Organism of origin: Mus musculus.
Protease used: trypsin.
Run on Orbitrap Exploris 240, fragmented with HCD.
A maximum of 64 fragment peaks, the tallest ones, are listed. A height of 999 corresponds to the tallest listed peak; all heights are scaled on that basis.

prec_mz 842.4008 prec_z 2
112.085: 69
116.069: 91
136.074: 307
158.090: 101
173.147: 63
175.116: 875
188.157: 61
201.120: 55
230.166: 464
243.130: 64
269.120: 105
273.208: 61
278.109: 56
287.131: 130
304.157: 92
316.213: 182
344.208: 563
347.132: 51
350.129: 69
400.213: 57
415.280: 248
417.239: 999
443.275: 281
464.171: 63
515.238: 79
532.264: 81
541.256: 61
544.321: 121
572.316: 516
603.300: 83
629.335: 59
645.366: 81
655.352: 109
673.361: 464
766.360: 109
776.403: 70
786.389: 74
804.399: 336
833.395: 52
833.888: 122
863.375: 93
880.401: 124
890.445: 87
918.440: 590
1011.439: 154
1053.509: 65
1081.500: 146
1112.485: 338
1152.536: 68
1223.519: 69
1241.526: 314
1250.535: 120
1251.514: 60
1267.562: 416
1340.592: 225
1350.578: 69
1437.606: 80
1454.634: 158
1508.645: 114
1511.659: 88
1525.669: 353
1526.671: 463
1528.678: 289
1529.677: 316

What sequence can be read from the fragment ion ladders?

The precursor at m/z 842.4008 with charge 2+ has a neutral mass of 1682.787 Da.

y series, read from the C-terminus, starting from water plus a proton (19.018):
y1 175.116: +156.098 = R
y2 304.157: +129.041 = E
y3 417.239: +113.082 = L/I
y4 532.264: +115.025 = D
y5 603.300: +71.036 = A
y6 766.360: +163.060 = Y
y7 880.401: +114.041 = N
y8 1011.439: +131.038 = M
y9 1112.485: +101.046 = T
y10 1241.526: +129.041 = E
y11 1340.592: +99.066 = V
Gap between the last y ion and the whole peptide (MH+): 343.20 = N with the terminal +229.16

Take a proton (1.007) as the start and read the b series from the N-terminus:
b1 344.208: +343.201 = N with the terminal +229.16
b2 443.275: +99.067 = V
b3 572.316: +129.041 = E
b4 673.361: +101.045 = T
b5 804.399: +131.038 = M
b6 918.440: +114.041 = N
b7 1081.500: +163.060 = Y
b8 1152.536: +71.036 = A
b9 1267.562: +115.026 = D
Delta (MH+ - H2O - last b): 398.22 = residues not identified by this step

Record: peptide [TMT6plex]-NVETMNYADIER, matched; mass 1682.814 Da, calculated. The steps do not tell L from I, so the letters chosen there are not shown by the ladders.

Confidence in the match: 99%
Peaks accounted for: 112.09 (imm(R-NH3)), 136.07 (imm(Y)), 158.09 (y1-NH3), 175.12 (y1), 230.17 (tag ion), 243.13 (int. IE), 278.11 (int. NY), 287.13 (y2-NH3), 304.16 (y2), 316.21 (a1), 344.21 (b1), 347.13 (int. TMN), 350.13 (int. YAD), 400.21 (y3-NH3), 415.28 (a2), 417.24 (y3), 443.28 (b2), 464.17 (int. NYAD), 515.24 (y4-NH3), 532.26 (y4), 544.32 (a3), 572.32 (b3), 603.30 (y5), 645.37 (a4), 655.35 (b4-H2O), 673.36 (b4), 766.36 (y6), 776.40 (a5), 786.39 (b5-H2O), 804.40 (b5), 833.40 (precursor-H2O(2+)), 833.89 (precursor-NH3(2+)), 863.38 (y7-NH3), 880.40 (y7), 890.45 (a6), 918.44 (b6), 1011.44 (y8), 1053.51 (a7), 1081.50 (b7), 1112.49 (y9), 1152.54 (b8), 1223.52 (y10-H2O), 1241.53 (y10), 1250.54 (b9-NH3), 1267.56 (b9), 1340.59 (y11)